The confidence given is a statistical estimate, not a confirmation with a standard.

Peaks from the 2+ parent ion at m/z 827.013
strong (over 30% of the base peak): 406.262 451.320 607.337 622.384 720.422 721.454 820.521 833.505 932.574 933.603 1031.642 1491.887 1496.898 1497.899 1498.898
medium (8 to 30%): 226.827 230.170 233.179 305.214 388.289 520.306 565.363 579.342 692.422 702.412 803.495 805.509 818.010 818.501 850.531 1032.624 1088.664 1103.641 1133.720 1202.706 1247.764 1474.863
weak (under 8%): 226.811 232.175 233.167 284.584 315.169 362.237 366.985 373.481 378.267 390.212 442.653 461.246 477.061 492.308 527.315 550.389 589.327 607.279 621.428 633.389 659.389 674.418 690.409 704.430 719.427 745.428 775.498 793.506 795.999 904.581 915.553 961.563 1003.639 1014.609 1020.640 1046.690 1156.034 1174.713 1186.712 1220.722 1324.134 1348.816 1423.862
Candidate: [TMTpro]-TNSIIVVGNK[TMTpro] (prob. 99%)
PTMs: a TMTpro tag on the N-terminus and a TMTpro tag on K10 | Intensity explained: 70% | Bonds covered: 9 of 9 | Taxon: Bdellovibrio bacteriovorus
Marked peaks: 833.51 -> b(5) | 622.38 -> y(3) | 932.57 -> b(6) | 720.42 -> b(4) | 721.45 -> y(4) | 1031.64 -> b(7) | 933.60 -> y(6) | 820.52 -> y(5) | 607.34 -> b(3) | 451.32 -> y(1) | 406.26 -> b(1) | 692.42 -> a(4) | 520.31 -> b(2) | 818.50 -> parent-NH3++ | 305.21 -> cleaved tag | 1202.71 -> b(9) | 565.36 -> y(2) | 818.01 -> parent-H2O++ | 1088.66 -> b(8) | 1133.72 -> y(8) | 1247.76 -> y(9) | 803.50 -> y(5)-NH3 | 702.41 -> b(4)-H2O | 579.34 -> a(3) | 805.51 -> a(5) | 904.58 -> a(6) | 1046.69 -> y(7) | 378.27 -> a(1) | 589.33 -> b(3)-H2O | 915.55 -> b(6)-NH3 | 704.43 -> y(4)-NH3 | 1174.71 -> a(9) | 492.31 -> a(2) | 1014.61 -> b(7)-NH3 | 315.17 -> internal-NSI

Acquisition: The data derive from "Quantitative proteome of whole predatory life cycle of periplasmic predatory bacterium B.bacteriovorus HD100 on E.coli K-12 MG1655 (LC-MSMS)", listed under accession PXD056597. Sample: Bdellovibrio bacteriovorus HD100. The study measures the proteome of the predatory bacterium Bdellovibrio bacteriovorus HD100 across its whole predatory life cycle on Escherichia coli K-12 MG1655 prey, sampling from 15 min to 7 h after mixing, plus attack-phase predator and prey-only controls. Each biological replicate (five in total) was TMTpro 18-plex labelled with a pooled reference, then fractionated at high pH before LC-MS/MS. The sample: strain: HD100 and K-12 MG1655; material: cell pellet; genotype: wild type; medium: Ca/HEPES buffer. enzyme=trypsin. The measurements were made on Orbitrap Fusion Lumos.